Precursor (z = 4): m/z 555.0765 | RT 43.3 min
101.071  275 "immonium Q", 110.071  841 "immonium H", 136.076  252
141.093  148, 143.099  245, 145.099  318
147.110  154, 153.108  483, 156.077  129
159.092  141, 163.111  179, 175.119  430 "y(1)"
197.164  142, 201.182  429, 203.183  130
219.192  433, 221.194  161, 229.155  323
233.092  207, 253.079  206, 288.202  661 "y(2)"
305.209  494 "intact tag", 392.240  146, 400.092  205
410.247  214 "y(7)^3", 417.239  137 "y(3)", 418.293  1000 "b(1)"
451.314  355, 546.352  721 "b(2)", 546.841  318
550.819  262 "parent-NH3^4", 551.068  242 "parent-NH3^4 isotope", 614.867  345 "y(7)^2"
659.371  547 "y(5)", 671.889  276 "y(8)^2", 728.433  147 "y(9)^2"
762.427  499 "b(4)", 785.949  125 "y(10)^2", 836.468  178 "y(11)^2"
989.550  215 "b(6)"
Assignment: (itraq8)-LQTDLNHK(itraq8)LEELR (99%)
Modified residues: an iTRAQ 8-plex tag on the N-terminus and an iTRAQ 8-plex tag on K8
Precursor error: +1.4 ppm
Backbone bonds with an ion: 10 of 12
Neutral mass: 2216.277 Da
Order not fixed by the main ion series: H7-K8, L9-E10

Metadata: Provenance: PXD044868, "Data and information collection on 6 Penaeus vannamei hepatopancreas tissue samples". The sample originates from Penaeus vannamei. Sample conditions: material: hepatopancreas; treatment: white spot syndrome virus infection; time: 12 h post infection. Digestion of the proteins employed trypsin. Note that the instrument was Q Exactive HF.